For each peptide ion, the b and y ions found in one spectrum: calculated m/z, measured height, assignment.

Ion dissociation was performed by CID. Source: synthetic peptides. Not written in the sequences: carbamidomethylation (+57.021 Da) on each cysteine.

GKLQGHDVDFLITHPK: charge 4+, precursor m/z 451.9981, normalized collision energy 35
peak 147.113 I=0.002 y1
peak 186.124 I=0.018 b2
peak 191.116 I=0.003 y3++
peak 199.124 I=0.005 y5+++
peak 214.137 I=0.002 b4++
peak 241.640 I=0.023 y4++
peak 242.648 I=0.002 b5++
peak 244.166 I=0.082 y2
peak 246.129 I=0.001 b7+++
peak 279.152 I=0.004 b8+++
peak 298.182 I=0.121 y5++
peak 299.208 I=0.007 b3
peak 311.177 I=0.011 b6++
peak 317.495 I=0.001 b9+++
peak 324.183 I=0.001 y8+++
peak 354.724 I=0.025 y6++
peak 357.206 I=0.007 y9+++
peak 366.517 I=0.002 b10+++
peak 368.690 I=0.012 b7++
peak 381.224 I=0.047 y3
peak 404.212 I=0.015 b11+++
peak 418.225 I=0.018 b8++
peak 427.266 I=0.006 b4
peak 428.258 I=0.051 y7++
peak 441.235 I=0.015 y11+++
peak 460.242 I=0.008 y12+++
peak 475.589 I=0.201 b13+++
peak 475.738 I=0.201 b9++
peak 482.272 I=0.449 y4
peak 484.288 I=0.019 b5
peak 502.928 I=0.006 y13+++
peak 521.276 I=0.109 b14+++
peak 535.306 I=0.083 y9++
peak 540.623 I=0.118 y14+++
peak 549.272 I=1.000 b10++
peak 553.626 I=0.009 b15+++
peak 583.321 I=0.019 y15+++
peak 592.819 I=0.054 y10++
peak 595.356 I=0.498 y5
peak 605.814 I=0.464 b11++
peak 621.347 I=0.002 b6
peak 661.349 I=0.001 y11++
peak 662.356 I=0.069 b12++
peak 689.859 I=0.025 y12++
peak 708.440 I=0.013 y6
peak 712.880 I=0.027 b13++
peak 736.374 I=0.003 b7
peak 753.889 I=0.001 y13++
peak 781.410 I=0.003 b14++
peak 835.442 I=0.002 b8
peak 855.509 I=0.001 y7
peak 950.469 I=0.003 b9
peak 970.536 I=0.002 y8
peak 1097.537 I=0.003 b10

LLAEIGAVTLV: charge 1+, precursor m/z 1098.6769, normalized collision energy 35
peak 332.218 I=0.003 y3
peak 427.255 I=0.018 b4
peak 431.286 I=0.005 y4
peak 502.324 I=0.002 y5
peak 540.339 I=0.038 b5
peak 559.345 I=0.008 y6
peak 597.361 I=0.023 b6
peak 668.398 I=0.127 b7
peak 672.429 I=0.021 y7
peak 767.466 I=0.484 b8
peak 801.472 I=0.023 y8
peak 868.514 I=0.535 b9
peak 872.509 I=0.049 y9
peak 981.598 I=1.000 b10
peak 985.593 I=0.003 y10

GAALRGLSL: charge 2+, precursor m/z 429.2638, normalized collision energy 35
peak 129.066 I=0.037 b2
peak 132.102 I=0.099 y1
peak 200.103 I=0.087 b3
peak 219.134 I=0.636 y2
peak 235.148 I=0.001 b5++
peak 273.174 I=0.001 y5++
peak 313.187 I=0.063 b4
peak 320.200 I=0.017 b7++
peak 329.716 I=0.013 y6++
peak 332.218 I=0.021 y3
peak 363.716 I=0.158 b8++
peak 365.235 I=0.572 y7++
peak 389.239 I=0.106 y4
peak 400.753 I=0.034 y8++
peak 469.288 I=0.229 b5
peak 526.310 I=0.027 b6
peak 545.341 I=0.230 y5
peak 639.394 I=1.000 b7
peak 658.425 I=0.215 y6
peak 726.426 I=0.345 b8
peak 729.462 I=0.221 y7

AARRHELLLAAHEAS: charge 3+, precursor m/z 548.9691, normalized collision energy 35
peak 177.087 I=0.002 y2
peak 222.098 I=0.001 y4++
peak 228.146 I=0.002 b4++
peak 296.675 I=0.007 b5++
peak 299.183 I=0.001 b3
peak 306.130 I=0.006 y3
peak 361.196 I=0.019 b6++
peak 406.219 I=0.001 y8++
peak 417.738 I=0.006 b7++
peak 443.188 I=0.012 y4
peak 455.284 I=0.006 b4
peak 474.280 I=0.009 b8++
peak 514.226 I=1.000 y5
peak 530.822 I=0.028 b9++
peak 566.341 I=0.036 b10++
peak 585.263 I=0.003 y6
peak 592.343 I=0.002 b5
peak 595.812 I=0.004 y11++
peak 601.859 I=0.283 b11++
peak 670.389 I=0.224 b12++
peak 673.862 I=0.001 y12++
peak 698.347 I=0.004 y7
peak 721.385 I=0.003 b6
peak 734.910 I=0.029 b13++
peak 770.429 I=0.006 b14++
peak 787.432 I=0.001 y14++
peak 811.431 I=0.003 y8
peak 834.469 I=0.001 b7
peak 924.515 I=0.004 y9
peak 947.553 I=0.001 b8
peak 1053.557 I=0.001 y10
peak 1131.675 I=0.001 b10
peak 1190.616 I=0.001 y11
peak 1202.712 I=0.001 b11

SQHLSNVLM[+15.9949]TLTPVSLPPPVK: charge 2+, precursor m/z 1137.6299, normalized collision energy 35
peak 343.234 I=0.010 y3
peak 353.157 I=0.031 b3
peak 440.287 I=0.116 y4
peak 466.241 I=0.141 b4
peak 537.340 I=0.676 y5
peak 553.273 I=0.025 b5
peak 620.821 I=0.016 b11++
peak 650.424 I=0.101 y6
peak 667.316 I=0.063 b6
peak 671.345 I=0.015 b12++
peak 737.456 I=0.117 y7
peak 766.384 I=0.415 b7
peak 769.406 I=0.006 b14++
peak 804.476 I=0.005 y15++
peak 812.922 I=0.011 b15++
peak 836.524 I=0.057 y8
peak 861.497 I=0.023 y16++
peak 869.464 I=0.006 b16++
peak 879.468 I=0.198 b8
peak 933.577 I=1.000 y9
peak 966.517 I=0.014 b18++
peak 1015.043 I=0.009 b19++
peak 1026.504 I=0.200 b9
peak 1030.085 I=0.453 y19++
peak 1034.625 I=0.632 y10
peak 1064.577 I=0.023 b20++
peak 1094.114 I=0.024 y20++
peak 1127.551 I=0.125 b10
peak 1147.708 I=0.188 y11
peak 1240.635 I=0.307 b11
peak 1248.756 I=0.298 y12
peak 1341.683 I=0.464 b12
peak 1395.792 I=0.234 y13
peak 1508.876 I=0.624 y14
peak 1537.804 I=0.116 b14
peak 1607.944 I=0.082 y15
peak 1624.836 I=0.056 b15
peak 1721.987 I=0.196 y16
peak 1737.920 I=0.812 b16
peak 1809.019 I=0.280 y17
peak 1834.973 I=0.078 b17
peak 1922.103 I=0.061 y18
peak 1932.026 I=0.016 b18

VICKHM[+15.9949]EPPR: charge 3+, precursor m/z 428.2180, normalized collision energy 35
peak 175.119 I=0.006 y1
peak 185.116 I=0.208 y3++
peak 213.160 I=0.097 b2
peak 251.146 I=0.002 b4++
peak 272.172 I=0.011 y2
peak 319.676 I=0.013 b5++
peak 323.155 I=0.027 y5++
peak 369.224 I=0.082 y3
peak 373.190 I=0.015 b3
peak 391.684 I=0.051 y6++
peak 393.193 I=0.019 b6++
peak 455.732 I=0.047 y7++
peak 457.715 I=0.052 b7++
peak 498.267 I=0.033 y4
peak 501.285 I=0.009 b4
peak 506.241 I=0.013 b8++
peak 535.747 I=1.000 y8++
peak 554.768 I=0.008 b9++
peak 592.289 I=0.268 y9++
peak 638.344 I=0.007 b5
peak 645.302 I=0.020 y5
peak 782.361 I=0.039 y6
peak 785.380 I=0.002 b6
peak 910.456 I=0.001 y7
peak 914.422 I=0.002 b7
peak 1011.475 I=0.001 b8

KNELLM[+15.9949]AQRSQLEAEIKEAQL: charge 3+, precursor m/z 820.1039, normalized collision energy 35
peak 243.140 I=0.033 b4++
peak 243.145 I=0.033 b2
peak 260.160 I=0.025 y2
peak 299.682 I=0.001 b5++
peak 331.198 I=0.016 y3
peak 351.213 I=0.030 y6++
peak 372.188 I=0.027 b3
peak 373.199 I=0.005 b6++
peak 451.253 I=0.016 y8++
peak 460.240 I=0.031 y4
peak 485.272 I=0.033 b4
peak 550.798 I=0.054 b9++
peak 572.316 I=0.020 y10++
peak 588.335 I=0.150 y5
peak 594.314 I=0.039 b10++
peak 598.356 I=0.048 b5
peak 636.346 I=0.017 y11++
peak 658.343 I=0.184 b11++
peak 701.419 I=0.263 y6
peak 714.885 I=0.204 b12++
peak 745.391 I=0.063 b6
peak 757.912 I=0.124 y13++
peak 779.406 I=0.358 b13++
peak 814.925 I=0.005 b14++
peak 821.942 I=0.001 y14++
peak 830.462 I=0.055 y7
peak 857.460 I=0.182 y15++
peak 879.446 I=0.624 b15++
peak 901.499 I=0.155 y8
peak 930.978 I=0.177 y16++
peak 935.988 I=1.000 b16++
peak 944.487 I=0.203 b8
peak 987.520 I=0.258 y17++
peak 1000.036 I=0.193 b17++
peak 1030.542 I=0.108 y9
peak 1044.062 I=0.135 y18++
peak 1064.557 I=0.200 b18++
peak 1100.076 I=0.544 b19++
peak 1100.588 I=0.544 b9
peak 1108.583 I=0.198 y19++
peak 1143.626 I=0.083 y10
peak 1164.105 I=0.107 b20++
peak 1165.605 I=0.853 y20++
peak 1187.620 I=0.024 b10
peak 1271.684 I=0.013 y11
peak 1315.679 I=0.023 b11
peak 1358.716 I=0.022 y12
peak 1428.763 I=0.005 b12
peak 1514.817 I=0.009 y13
peak 1557.805 I=0.006 b13
peak 1628.842 I=0.006 b14
peak 1642.876 I=0.003 y14
peak 1713.913 I=0.003 y15
peak 1757.885 I=0.002 b15
peak 1870.969 I=0.002 b16

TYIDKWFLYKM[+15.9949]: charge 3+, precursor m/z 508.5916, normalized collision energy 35
peak 166.053 I=0.005 y1
peak 229.109 I=0.001 y3++
peak 265.118 I=0.097 b2
peak 285.651 I=0.010 y4++
peak 294.148 I=0.007 y2
peak 311.166 I=0.001 b5++
peak 359.186 I=0.012 y5++
peak 378.202 I=0.009 b3
peak 404.205 I=0.006 b6++
peak 452.225 I=0.009 y6++
peak 457.212 I=0.047 y3
peak 477.740 I=0.020 b7++
peak 493.229 I=0.007 b4
peak 516.273 I=0.013 y7++
peak 534.282 I=0.012 b8++
peak 570.296 I=0.047 y4
peak 573.786 I=0.062 y8++
peak 621.324 I=0.012 b5
peak 630.328 I=1.000 y9++
peak 679.861 I=0.005 b10++
peak 711.860 I=0.023 y10++
peak 717.364 I=0.014 y5
peak 807.404 I=0.009 b6
peak 903.443 I=0.004 y6
peak 954.472 I=0.007 b7
peak 1031.538 I=0.001 y7
peak 1067.556 I=0.001 b8
peak 1230.619 I=0.001 b9
peak 1259.649 I=0.001 y9